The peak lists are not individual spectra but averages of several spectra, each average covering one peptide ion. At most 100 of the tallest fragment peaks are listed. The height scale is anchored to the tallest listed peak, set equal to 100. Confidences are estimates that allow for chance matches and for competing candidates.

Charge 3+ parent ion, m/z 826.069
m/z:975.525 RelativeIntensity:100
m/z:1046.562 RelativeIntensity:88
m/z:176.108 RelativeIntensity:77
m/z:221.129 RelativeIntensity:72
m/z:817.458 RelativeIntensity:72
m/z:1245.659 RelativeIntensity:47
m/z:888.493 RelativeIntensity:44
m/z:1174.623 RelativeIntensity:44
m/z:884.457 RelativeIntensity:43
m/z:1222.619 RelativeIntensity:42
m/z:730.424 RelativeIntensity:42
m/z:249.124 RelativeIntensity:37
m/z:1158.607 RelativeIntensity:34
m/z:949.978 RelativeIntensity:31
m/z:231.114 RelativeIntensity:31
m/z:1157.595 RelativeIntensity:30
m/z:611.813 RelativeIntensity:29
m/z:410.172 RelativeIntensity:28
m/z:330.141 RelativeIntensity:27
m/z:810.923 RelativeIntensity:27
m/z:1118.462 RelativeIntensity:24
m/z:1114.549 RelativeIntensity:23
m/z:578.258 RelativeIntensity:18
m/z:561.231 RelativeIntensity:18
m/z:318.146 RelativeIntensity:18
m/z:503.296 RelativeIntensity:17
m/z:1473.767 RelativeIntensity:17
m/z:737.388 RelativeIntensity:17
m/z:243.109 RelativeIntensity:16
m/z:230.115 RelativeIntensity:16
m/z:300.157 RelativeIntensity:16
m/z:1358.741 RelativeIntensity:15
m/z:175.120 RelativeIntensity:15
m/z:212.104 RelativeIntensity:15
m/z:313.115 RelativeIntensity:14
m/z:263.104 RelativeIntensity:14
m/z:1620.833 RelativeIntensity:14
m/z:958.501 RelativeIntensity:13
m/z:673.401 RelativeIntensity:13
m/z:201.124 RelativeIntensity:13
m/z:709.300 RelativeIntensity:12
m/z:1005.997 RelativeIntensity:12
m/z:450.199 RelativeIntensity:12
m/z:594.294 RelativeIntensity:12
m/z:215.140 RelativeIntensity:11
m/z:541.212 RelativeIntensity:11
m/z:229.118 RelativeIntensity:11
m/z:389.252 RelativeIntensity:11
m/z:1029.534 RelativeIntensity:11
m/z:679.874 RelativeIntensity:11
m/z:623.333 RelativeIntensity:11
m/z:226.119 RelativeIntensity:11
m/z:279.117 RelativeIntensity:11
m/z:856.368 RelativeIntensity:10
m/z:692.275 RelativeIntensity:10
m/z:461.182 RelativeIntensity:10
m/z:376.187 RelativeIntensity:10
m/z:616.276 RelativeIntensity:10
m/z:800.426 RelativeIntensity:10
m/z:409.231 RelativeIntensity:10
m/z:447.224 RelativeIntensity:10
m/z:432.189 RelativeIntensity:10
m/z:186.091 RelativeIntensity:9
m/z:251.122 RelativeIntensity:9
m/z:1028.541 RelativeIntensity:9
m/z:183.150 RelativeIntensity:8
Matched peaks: y3 +NKK = 389.252; y4 +N = 503.296; y6 +GL = 673.401; y7 +G = 730.424; y8 +S = 817.458; y8++ = 409.231; y9 +A = 888.493; y10 +S = 975.525; y11 +A = 1046.562; y12 +Q = 1174.623; y13 +A = 1245.659; y13++ = 623.333; y14 +L = 1358.741; y14++ = 679.874; y15 +D = 1473.767; y15++ = 737.388; y16 +F = 1620.833; y16++ = 810.923; y17++ +F = 884.457; y18++ +M = 949.978; y21++ +SNQ = 1114.549; b2 +FT = 249.124; b4 +SN = 450.199; b5 +Q = 578.258; b6 +M = 709.300; b7 +F = 856.368; b9 +FD = 1118.462; y8-NH3 = 800.426; y10-NH3 = 958.501; y11-NH3 = 1029.534; y12-NH3 = 1157.595; b2-H2O = 231.114; b3-H2O = 318.146; b4-H2O = 432.189; b5-NH3 = 561.231; b6-NH3 = 692.275; a2 = 221.129; int. DL-CO = 201.124; int. ASA-H2O = 212.104; int. DL = 229.118; int. ASA = 230.115; int. NQ = 243.109; int. MF-CO = 251.122; int. FD = 263.104; int. MF = 279.117; int. DLA = 300.157; int. SNQ = 330.141; int. FDL = 376.187; int. FFD = 410.172; int. FDLA = 447.224; int. SNQM = 461.182; int. MFFD = 541.212; y12-NH3 13C = 1158.607
Best match: FTSNQMFFDLAQASASGGLNNKK
Probability: 99%
Stretches of unproven order: F1-T2, S3-N4, G18-L19, N21-K23

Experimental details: The origin of the sample is Escherichia coli. Fragmentation: HCD.